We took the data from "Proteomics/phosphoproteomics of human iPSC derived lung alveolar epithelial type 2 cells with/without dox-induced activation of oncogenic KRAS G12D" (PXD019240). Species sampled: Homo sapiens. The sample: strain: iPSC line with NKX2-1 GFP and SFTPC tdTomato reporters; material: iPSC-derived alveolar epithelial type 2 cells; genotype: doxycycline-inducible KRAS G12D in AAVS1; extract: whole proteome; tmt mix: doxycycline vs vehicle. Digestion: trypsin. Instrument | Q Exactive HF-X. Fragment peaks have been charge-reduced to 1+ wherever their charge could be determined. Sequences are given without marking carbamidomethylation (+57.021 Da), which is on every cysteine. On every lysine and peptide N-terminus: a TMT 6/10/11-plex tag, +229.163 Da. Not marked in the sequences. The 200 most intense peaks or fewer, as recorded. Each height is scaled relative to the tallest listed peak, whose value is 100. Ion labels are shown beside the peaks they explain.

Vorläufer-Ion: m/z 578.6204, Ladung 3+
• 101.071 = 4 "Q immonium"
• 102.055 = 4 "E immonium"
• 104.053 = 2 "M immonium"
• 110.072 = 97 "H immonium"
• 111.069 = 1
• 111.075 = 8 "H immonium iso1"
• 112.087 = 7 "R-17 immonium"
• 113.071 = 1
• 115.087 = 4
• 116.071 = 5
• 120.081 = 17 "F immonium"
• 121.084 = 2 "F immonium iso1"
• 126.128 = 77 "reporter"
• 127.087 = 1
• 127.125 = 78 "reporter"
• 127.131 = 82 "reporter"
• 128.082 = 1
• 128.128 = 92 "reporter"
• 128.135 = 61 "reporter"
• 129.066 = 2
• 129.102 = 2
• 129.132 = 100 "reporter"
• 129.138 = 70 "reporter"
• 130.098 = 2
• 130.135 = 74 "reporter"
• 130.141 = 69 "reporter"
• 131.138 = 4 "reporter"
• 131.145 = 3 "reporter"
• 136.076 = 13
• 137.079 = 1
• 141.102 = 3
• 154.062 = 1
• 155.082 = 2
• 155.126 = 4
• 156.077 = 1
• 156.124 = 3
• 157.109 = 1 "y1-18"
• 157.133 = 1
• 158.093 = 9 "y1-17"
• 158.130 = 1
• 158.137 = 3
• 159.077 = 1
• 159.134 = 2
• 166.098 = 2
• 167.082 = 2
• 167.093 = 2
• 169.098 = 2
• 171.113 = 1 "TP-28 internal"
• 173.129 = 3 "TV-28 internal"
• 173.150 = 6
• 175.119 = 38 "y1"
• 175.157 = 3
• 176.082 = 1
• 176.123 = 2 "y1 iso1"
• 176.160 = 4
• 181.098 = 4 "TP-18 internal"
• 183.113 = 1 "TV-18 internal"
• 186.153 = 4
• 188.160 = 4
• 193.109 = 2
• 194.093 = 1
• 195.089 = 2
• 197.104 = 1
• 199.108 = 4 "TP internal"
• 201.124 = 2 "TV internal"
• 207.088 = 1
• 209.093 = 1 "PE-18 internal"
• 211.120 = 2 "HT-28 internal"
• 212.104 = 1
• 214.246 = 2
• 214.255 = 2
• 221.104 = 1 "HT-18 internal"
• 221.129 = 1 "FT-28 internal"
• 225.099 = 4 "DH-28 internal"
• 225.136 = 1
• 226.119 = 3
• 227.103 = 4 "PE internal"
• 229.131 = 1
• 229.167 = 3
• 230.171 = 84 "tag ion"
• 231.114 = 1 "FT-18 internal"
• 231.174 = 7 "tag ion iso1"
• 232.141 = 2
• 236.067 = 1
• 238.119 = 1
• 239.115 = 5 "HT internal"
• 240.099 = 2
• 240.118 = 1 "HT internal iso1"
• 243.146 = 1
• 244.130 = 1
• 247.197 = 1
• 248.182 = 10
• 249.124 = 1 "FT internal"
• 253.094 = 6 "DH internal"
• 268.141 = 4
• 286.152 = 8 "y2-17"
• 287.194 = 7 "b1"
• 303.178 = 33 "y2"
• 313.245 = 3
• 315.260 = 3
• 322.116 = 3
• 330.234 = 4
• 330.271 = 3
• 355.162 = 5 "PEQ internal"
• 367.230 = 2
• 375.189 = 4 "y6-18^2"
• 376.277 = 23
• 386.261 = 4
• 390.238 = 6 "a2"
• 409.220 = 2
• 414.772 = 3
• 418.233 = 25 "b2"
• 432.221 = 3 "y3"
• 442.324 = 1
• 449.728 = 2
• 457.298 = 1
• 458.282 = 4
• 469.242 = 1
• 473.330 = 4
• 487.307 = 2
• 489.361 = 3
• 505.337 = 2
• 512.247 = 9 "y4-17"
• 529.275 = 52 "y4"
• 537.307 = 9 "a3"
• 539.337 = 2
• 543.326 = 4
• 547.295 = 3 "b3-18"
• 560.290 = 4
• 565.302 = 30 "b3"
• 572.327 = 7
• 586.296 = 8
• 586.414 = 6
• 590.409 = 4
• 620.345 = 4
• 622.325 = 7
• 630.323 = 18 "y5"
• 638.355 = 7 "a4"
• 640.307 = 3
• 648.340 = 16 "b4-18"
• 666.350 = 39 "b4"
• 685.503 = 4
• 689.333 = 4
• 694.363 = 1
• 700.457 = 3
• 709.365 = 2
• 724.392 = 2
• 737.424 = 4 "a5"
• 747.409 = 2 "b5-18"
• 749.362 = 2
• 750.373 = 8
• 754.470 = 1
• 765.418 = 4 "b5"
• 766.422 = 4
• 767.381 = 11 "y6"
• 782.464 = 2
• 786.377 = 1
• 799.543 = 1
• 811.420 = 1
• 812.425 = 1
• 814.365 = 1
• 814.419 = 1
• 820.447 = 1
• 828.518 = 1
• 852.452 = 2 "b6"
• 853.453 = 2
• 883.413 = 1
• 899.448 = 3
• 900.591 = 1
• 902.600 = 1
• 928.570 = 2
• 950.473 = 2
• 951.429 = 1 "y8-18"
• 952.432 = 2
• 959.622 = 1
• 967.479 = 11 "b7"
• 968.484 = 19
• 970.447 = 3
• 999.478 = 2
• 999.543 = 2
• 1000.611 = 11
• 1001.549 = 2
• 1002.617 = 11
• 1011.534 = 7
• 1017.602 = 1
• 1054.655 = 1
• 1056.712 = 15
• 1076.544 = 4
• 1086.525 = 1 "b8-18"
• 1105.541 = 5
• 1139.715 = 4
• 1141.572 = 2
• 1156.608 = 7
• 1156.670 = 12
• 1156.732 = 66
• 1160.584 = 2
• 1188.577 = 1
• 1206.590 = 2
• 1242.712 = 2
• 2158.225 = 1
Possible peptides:
- GMFTVSDHTPEQR (99%)
Calculated mass: 1732.8406 Da | Matched intensity: 73% | Measured neutral mass: 1732.839 Da